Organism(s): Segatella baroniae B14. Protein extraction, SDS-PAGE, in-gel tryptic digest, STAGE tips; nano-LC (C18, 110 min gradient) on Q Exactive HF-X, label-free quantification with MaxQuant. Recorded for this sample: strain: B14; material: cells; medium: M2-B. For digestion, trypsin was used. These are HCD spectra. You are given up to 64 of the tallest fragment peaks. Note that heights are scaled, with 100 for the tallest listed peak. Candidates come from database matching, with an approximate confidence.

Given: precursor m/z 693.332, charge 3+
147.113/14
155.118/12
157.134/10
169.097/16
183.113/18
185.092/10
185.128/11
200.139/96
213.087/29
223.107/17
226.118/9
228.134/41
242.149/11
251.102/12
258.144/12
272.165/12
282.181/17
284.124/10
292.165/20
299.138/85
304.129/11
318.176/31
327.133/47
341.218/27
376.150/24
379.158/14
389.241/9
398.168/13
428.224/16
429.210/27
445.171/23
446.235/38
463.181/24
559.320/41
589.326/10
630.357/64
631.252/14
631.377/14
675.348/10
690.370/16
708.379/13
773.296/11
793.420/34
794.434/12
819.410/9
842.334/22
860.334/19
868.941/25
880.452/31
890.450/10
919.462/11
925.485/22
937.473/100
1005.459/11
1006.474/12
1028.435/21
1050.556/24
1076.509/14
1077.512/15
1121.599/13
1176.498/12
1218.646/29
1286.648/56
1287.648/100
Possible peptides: {"YYAPDYSPALGSYAIQGNK": "secure"}
Modifications: none
Chemical formula: C96H136N22O30
Monoisotopic mass: 2076.9793 Da
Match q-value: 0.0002
Protein: Porin (PBR_0518, D8DYZ0)
Protein positions: 618-636
Observed mass: 2076.974 Da
Peak assignments:
147.113,y1
157.134,AL-CO internal
169.097,AP internal
185.092,SP internal
185.128,AL internal
213.087,PD internal
223.107,YS-CO internal
242.149,IQ internal
251.102,YS internal
258.144,LGS internal
282.181,PAL internal
284.124,APD internal
299.138,a2
318.176,y3
327.133,b2
376.150,PDY internal
379.158,GSYA internal
398.168,b3
428.224,y4-H2O
429.210,y4-NH3
446.235,y4
463.181,PDYS internal
559.320,y5
630.357,y6
793.420,y7
842.334,b7-H2O
880.452,y8
919.462,y9-H2O
937.473,y9
1028.435,b9
1050.556,y10
1121.599,y11
1218.646,y12